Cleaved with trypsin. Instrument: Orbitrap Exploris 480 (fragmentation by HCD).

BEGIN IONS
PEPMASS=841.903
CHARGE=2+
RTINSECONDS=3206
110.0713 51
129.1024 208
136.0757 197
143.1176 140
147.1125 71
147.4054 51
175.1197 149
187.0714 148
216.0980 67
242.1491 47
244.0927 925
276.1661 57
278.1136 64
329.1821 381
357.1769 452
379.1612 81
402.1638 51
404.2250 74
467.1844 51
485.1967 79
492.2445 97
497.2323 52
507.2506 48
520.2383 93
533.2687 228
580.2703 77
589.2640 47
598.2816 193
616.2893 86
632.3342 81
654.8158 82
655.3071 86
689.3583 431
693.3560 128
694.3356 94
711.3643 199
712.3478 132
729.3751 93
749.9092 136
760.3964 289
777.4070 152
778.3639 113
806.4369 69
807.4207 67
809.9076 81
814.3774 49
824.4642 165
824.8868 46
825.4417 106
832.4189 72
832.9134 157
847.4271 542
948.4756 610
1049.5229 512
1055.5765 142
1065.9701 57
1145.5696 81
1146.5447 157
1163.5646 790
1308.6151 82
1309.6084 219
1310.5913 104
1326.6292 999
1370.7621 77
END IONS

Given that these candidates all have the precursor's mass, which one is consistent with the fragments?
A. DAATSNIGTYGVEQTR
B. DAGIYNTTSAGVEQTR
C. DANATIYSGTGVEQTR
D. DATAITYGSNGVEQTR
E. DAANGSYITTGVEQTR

B; DAGIYNTTSAGVEQTR. Matched b and y ions: 7 for A, 16 for B, 8 for C, 7 for D and 7 for E.

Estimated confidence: almost certain, 99%
Assigned peaks: 136.0757: Y immonium | 175.1197: y1 | 187.0714: b2 | 216.0980: a3 | 242.1491: int. AGI | 244.0927: b3 | 276.1661: y2 | 278.1136: int. YN | 329.1821: a4 | 357.1769: b4 | 379.1612: int. YNT | 404.2250: y3 | 492.2445: a5 | 520.2383: b5 | 533.2687: y4 | 632.3342: y5 | 654.8158: y12-H2O^2 | 655.3071: y12-NH3^2 | 689.3583: y6 | 760.3964: y7 | 847.4271: y8 | 948.4756: y9 | 1049.5229: y10 | 1146.5447: y11-NH3 | 1163.5646: y11 | 1308.6151: y12-H2O | 1309.6084: y12-NH3 | 1326.6292: y12